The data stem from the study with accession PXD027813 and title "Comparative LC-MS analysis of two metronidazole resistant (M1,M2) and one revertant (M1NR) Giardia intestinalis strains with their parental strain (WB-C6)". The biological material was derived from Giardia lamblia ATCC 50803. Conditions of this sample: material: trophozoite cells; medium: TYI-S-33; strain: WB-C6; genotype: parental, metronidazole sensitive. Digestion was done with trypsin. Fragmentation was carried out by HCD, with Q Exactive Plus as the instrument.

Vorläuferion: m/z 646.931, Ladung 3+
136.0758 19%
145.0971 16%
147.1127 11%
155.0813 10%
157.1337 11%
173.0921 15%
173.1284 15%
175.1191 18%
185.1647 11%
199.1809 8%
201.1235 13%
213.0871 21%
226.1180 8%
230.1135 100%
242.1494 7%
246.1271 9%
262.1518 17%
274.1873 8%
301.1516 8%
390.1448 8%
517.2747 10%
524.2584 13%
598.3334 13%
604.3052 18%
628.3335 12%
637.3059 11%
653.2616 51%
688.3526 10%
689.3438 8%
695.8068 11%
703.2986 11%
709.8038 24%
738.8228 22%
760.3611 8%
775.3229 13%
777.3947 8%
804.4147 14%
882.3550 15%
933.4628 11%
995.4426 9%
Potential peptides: {"KYEDSC[Carbamidomethyl]PSSHNIMC[Carbamidomethyl]PN": "90%"}
Modifications: carbamidomethylation on C6 and carbamidomethylation on C14
Theoretical neutral mass: 1937.7706 Da
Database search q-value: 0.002
Protein's organism: Giardia intestinalis
Order taken from the database: K1-N11, P15-N16
Fragment ions: 136.08 (imm. Y), 213.09 (y(2)-NH3), 230.11 (y(2)), 390.14 (y(3)), 653.26 (b(11)(2+)), 709.80 (b(12)(2+)), 775.32 (b(13)(2+))